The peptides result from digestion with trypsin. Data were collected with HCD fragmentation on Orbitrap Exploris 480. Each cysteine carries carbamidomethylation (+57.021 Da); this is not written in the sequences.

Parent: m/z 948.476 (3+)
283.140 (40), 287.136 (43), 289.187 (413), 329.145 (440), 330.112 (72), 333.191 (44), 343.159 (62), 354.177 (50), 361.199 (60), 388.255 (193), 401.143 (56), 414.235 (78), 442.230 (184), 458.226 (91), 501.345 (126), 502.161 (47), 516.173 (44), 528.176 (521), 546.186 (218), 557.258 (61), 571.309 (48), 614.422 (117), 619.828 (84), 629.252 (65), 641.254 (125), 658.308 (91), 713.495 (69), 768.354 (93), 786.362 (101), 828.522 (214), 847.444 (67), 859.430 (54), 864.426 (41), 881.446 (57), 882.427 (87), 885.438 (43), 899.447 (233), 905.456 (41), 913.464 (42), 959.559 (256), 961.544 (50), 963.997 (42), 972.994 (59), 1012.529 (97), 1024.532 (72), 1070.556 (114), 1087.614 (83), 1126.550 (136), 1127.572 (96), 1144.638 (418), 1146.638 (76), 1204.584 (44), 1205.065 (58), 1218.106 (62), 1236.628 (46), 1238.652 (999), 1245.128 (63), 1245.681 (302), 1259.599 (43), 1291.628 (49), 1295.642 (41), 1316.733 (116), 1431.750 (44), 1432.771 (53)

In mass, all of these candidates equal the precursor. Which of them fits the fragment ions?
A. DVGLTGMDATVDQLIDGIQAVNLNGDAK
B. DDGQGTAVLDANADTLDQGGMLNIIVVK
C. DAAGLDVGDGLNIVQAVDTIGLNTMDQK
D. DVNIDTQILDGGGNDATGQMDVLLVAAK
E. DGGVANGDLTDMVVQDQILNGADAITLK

It's D: DVNIDTQILDGGGNDATGQMDVLLVAAK.

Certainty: 99%
Peak labels: 329.145 (b3+); 1144.638 (y11+); 289.187 (y3+); 1245.681 (y12+); 959.559 (y9+); 899.447 (b8+); 828.522 (y8+); 388.255 (y4+); 442.230 (b4+); 501.345 (y5+); 614.422 (y6+); 1316.733 (y13+); 786.362 (b7+); 1012.529 (b9+); 1127.572 (b10+); 768.354 (b7-H2O+); 458.226 (int IDTQ); 658.308 (b6+); 882.427 (b8-NH3+); 1087.614 (y10+); 414.235 (a4+); 713.495 (y7+); 343.159 (int NID); 557.258 (b5+); 972.994 (y20++); 881.446 (b8-H2O+); 1431.750 (y14+); 287.136 (int TGQ)